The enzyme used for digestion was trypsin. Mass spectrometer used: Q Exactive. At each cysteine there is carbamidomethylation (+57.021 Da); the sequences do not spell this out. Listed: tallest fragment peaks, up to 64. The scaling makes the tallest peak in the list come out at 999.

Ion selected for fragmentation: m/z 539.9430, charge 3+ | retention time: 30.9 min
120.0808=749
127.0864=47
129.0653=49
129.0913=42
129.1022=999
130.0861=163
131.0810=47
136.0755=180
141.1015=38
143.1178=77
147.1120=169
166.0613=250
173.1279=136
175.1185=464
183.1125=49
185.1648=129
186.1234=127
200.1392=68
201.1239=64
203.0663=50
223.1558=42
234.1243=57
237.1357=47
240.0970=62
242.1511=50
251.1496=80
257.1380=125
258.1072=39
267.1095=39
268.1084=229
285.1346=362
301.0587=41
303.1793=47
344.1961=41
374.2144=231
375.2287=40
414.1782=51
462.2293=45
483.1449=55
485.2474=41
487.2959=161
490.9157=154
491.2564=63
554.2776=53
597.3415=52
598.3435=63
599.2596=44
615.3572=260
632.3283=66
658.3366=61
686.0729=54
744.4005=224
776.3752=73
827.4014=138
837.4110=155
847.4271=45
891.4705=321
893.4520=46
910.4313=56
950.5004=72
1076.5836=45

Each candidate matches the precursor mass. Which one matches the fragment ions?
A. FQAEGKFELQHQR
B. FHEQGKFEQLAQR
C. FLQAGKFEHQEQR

B: FHEQGKFEQLAQR. Matched b and y ions stand at 3 for A, 11 for B and 3 for C.

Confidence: very strong
Ion assignments:
* 120.0808 = Imm-F
* 175.1185 = y(1)
* 186.1234 = GK internal
* 240.0970 = EQ-H2O internal
* 242.1511 = QL internal
* 257.1380 = a(2)
* 258.1072 = EQ internal
* 267.1095 = HE internal
* 285.1346 = b(2)
* 303.1793 = y(2)
* 374.2144 = y(3)
* 414.1782 = b(3)
* 487.2959 = y(4)
* 599.2596 = b(5)
* 615.3572 = y(5)
* 744.4005 = y(6)
* 891.4705 = y(7)
* 1076.5836 = y(9)